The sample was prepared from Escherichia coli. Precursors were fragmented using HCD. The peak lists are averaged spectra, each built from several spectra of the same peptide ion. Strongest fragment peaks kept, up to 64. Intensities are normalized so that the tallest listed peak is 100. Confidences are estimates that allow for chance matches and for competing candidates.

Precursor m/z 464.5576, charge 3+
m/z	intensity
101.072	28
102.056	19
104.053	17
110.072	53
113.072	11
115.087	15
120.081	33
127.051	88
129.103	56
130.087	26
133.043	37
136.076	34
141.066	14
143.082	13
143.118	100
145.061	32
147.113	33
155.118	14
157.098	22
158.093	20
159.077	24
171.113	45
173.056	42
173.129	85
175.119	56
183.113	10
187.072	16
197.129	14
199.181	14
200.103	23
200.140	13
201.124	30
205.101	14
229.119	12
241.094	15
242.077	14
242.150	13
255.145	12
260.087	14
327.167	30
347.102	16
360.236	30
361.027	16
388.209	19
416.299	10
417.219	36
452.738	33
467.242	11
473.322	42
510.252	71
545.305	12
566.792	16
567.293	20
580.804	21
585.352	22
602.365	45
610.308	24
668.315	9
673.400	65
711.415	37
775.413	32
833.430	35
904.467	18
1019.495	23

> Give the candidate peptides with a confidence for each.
{"GDSLDAC[Carbamidomethyl]AELGRK": "high, 99%"}

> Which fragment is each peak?
- Imm-E, 102.056
- y1-H2O, 129.103
- y1-NH3, 130.087
- Imm-C(cam), 133.043
- a2, 145.061
- y1, 147.113
- b2, 173.056
- b3-H2O, 242.077
- b3, 260.087
- internal-DAC[Carbamidomethyl], 347.102
- y3, 360.236
- y7^2+, 417.219
- y8^2+, 452.738
- y4, 473.322
- y9^2+, 510.252
- y10^2+, 566.792
- y10^2+ isotope, 567.293
- y5, 602.365
- y11^2+, 610.308
- y6, 673.400
- y7, 833.430
- y8, 904.467
- y9, 1019.495

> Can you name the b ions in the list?
b2 and b3.

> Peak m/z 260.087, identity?
The ion observed at m/z 260.087 is b3. It represents the first 3 residues (GDS), charge 1+.

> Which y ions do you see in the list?
y1, y3, y4, y5, y6, y7, y8, y9, y10 and y11.

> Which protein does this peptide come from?
PEP-dependent dihydroxyacetone kinase, dihydroxyacetone-binding subunit DhaK (dhaK, P76015), residues 167 to 179.